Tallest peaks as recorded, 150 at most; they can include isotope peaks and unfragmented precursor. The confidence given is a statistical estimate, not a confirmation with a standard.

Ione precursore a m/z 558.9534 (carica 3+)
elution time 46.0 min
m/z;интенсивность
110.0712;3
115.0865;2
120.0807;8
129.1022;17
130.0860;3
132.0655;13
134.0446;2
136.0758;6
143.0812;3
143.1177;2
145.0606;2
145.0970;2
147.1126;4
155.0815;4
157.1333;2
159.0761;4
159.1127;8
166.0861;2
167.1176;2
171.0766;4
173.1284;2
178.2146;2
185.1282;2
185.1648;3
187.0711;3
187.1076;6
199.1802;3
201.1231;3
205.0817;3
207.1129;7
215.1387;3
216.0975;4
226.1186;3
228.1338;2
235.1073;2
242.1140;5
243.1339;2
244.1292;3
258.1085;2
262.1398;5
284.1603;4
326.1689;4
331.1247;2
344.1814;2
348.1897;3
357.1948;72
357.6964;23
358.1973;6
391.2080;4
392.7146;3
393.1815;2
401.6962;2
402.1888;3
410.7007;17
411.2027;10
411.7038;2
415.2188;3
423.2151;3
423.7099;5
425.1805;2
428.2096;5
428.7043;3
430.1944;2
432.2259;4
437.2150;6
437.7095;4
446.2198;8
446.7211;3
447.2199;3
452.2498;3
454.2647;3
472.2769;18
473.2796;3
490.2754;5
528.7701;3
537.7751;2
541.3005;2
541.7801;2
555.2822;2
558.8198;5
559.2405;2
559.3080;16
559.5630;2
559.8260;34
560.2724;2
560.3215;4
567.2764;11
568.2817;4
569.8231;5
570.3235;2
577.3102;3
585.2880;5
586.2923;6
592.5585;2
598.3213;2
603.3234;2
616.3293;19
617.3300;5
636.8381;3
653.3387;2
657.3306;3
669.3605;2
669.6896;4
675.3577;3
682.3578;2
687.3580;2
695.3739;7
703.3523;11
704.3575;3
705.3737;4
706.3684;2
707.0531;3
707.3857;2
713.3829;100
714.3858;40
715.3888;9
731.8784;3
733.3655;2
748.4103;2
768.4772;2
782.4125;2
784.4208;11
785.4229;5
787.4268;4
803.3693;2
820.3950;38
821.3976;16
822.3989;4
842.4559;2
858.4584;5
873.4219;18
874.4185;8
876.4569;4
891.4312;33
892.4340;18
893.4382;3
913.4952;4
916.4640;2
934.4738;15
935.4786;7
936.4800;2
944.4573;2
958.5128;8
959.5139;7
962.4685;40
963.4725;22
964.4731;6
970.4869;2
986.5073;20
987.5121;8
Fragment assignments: internal-AA-CO at 115.0865 | imm F at 120.0807 | y1-H2O at 129.1022 | y1-NH3 at 130.0860 | internal-AA at 143.0812 | internal-GS at 145.0606 | y1 at 147.1126 | internal-PG at 155.0815 | internal-DA-CO at 159.0761 | internal-VS-CO at 159.1127 | internal-DA at 187.0711 | internal-VS at 187.1076 | a2 at 207.1129 | internal-SQ at 216.0975 | internal-APG at 226.1186 | b2 at 235.1073 | internal-PGS at 242.1140 | y2-H2O at 244.1292 | internal-DAA at 258.1085 | y2 at 262.1398 | internal-PLD at 326.1689 | internal-SQD at 331.1247 | b6-H2O²⁺ at 344.1814 | y7-H2O²⁺ at 348.1897 | y7²⁺ at 357.1948 | y7²⁺ isotope at 357.6964 | y7²⁺ 2nd isotope at 358.1973 | b3 at 391.2080 | y8²⁺ at 392.7146 | b7-H2O²⁺ at 401.6962 | b7-NH3²⁺ at 402.1888 | b7²⁺ at 410.7007 | b7²⁺ isotope at 411.2027 | b7²⁺ 2nd isotope at 411.7038 | internal-VSQD at 430.1944 | b8-H2O²⁺ at 437.2150 | b8-NH3²⁺ at 437.7095 | b8²⁺ at 446.2198 | b8²⁺ isotope at 446.7211 | b8²⁺ 2nd isotope at 447.2199 | internal-PGSPL at 452.2498 | y4-H2O at 454.2647 | y4 at 472.2769 | y4 isotope at 473.2796 | b4 at 490.2754 | y5-H2O at 541.3005 | internal-PGSPLD at 567.2764 | internal-PGSPLD isotope at 568.2817 | b5 at 577.3102 | y6-H2O at 598.3213 | y6 at 616.3293 | y6 isotope at 617.3300 | b6-H2O at 687.3580 | y7-H2O at 695.3739 | b6 at 705.3737 | y7 at 713.3829 | y7 isotope at 714.3858 | y7 2nd isotope at 715.3888 | y8 at 784.4208 | y8 isotope at 785.4229 | b7-NH3 at 803.3693 | b7 at 820.3950 | b7 isotope at 821.3976 | b7 2nd isotope at 822.3989 | b8-H2O at 873.4219 | b8-H2O isotope at 874.4185 | b8 at 891.4312 | b8 isotope at 892.4340 | b8 2nd isotope at 893.4382 | a9 at 934.4738 | a9 isotope at 935.4786 | a9 2nd isotope at 936.4800 | b9-H2O at 944.4573 | b9 at 962.4685 | b9 isotope at 963.4725 | b9 2nd isotope at 964.4731 | y10 at 970.4869
Matches:
* SFRVSQDAAPGSPLDK	0.99
PTMs: none
Chemical formula: C72H115N21O25
Precursor error: +0.6 ppm
Cleavages seen: 12 of 15
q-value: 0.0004
Protein match: Hydroxymethylglutaryl-CoA synthase, mitochondrial (HMGCS2, P54868)
Residues: 422-437
Protein's organism: Homo sapiens

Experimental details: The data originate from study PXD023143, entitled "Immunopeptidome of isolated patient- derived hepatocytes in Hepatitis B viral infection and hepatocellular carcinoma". Taxon: Homo sapiens. The peptides were analyzed without enzymatic digestion. How were the spectra acquired? On Orbitrap Fusion Lumos, using HCD.